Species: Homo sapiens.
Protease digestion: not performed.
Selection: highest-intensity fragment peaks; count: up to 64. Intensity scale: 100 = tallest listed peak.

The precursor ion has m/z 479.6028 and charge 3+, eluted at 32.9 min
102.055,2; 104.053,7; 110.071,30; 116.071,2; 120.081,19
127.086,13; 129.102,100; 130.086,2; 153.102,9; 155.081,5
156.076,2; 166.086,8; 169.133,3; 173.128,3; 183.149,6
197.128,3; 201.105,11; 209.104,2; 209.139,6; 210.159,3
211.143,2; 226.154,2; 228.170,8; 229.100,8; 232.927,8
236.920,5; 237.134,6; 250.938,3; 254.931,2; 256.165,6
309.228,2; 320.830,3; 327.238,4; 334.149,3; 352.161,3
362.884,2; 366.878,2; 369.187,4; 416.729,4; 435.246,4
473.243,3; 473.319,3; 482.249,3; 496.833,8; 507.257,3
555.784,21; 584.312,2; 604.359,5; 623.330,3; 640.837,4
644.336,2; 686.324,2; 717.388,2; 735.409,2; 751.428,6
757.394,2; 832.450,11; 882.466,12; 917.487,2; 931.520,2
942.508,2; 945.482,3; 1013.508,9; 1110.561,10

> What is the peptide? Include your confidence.
VKVPMMKRLGMF
Reliability: 98%
Close rivals: none found

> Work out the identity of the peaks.
104.053,imm. M
120.081,imm. F
166.086,y1+
210.159,b2-H2O+
211.143,b2-NH3+
228.170,b2+
309.228,b3-H2O+
327.238,b3+
507.257,y8++
555.784,y9++
623.330,y5+
644.336,int. PMMKR
751.428,y6+
882.466,y7+
1013.508,y8+
1110.561,y9+

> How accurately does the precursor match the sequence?
Theory gives m/z 479.6028; the error is then 0.0 ppm.

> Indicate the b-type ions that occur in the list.
b2 and b3.

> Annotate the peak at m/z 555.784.
m/z 555.784 is y9++: the last 9 residues (PMMKRLGMF), charge 2+.